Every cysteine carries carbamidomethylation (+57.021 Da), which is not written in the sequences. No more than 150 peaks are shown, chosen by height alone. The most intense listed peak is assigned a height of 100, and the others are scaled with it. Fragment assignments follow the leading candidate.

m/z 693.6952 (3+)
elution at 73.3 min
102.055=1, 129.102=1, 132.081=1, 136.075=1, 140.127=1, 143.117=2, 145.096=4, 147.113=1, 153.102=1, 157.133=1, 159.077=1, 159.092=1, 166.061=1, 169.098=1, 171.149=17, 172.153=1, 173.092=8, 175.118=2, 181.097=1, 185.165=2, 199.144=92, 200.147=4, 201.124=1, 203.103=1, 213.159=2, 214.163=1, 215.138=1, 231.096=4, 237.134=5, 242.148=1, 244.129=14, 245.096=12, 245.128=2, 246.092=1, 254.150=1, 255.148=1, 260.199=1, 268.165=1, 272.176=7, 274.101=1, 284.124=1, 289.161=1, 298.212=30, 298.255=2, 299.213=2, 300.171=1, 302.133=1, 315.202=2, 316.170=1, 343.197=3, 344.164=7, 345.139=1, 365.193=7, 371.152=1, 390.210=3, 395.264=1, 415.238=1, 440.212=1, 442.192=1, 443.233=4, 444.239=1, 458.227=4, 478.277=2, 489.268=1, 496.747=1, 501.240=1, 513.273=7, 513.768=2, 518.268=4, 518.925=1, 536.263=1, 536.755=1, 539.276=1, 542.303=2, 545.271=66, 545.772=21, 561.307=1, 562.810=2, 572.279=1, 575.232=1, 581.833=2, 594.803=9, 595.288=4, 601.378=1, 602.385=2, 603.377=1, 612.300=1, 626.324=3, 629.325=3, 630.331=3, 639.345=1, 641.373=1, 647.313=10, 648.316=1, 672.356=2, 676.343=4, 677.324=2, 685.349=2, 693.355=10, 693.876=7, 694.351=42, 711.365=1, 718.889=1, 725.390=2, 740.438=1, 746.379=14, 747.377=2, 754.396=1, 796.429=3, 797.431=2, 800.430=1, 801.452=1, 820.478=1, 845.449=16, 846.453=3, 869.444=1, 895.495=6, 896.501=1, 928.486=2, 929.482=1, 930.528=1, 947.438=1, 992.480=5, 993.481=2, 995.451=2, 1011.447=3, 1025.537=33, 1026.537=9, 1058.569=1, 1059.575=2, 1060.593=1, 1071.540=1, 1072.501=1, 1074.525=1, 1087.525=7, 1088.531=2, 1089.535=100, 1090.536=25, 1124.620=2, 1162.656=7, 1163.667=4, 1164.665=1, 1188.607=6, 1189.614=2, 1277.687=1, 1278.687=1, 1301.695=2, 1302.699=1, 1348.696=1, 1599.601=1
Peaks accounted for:
147.113,y(1)+
260.199,y(2)+
489.268,y(4)+
626.324,y(5)+
725.390,y(6)+
796.429,y(7)+
895.495,y(8)+
1162.656,y(11)+
581.833,y(11)++
1277.687,y(12)+
639.345,y(12)++
173.092,b(2)+
244.129,b(3)+
343.197,b(4)+
129.102,y(1)-H2O+
390.210,y(7)-NH3++
145.096,a(2)+
315.202,a(4)+
102.055,immonium E
797.431,y(7)+ isotope
896.501,y(8)+ isotope
1163.667,y(11)+ isotope
1164.665,y(11)+ 2nd isotope
1278.687,y(12)+ isotope
Potential peptides:
- TAAVTEASADPAVVAVHDNLK - good, 90%
Mods: none | Formula: C89H147N25O32 | Precursor error: -0.3 ppm | Bond coverage: 12 of 20 | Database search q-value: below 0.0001

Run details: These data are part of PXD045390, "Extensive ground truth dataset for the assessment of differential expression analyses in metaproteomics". Proteolytic enzyme: trypsin. The fragmentation method was HCD, and the measurements were made on Orbitrap Exploris 480.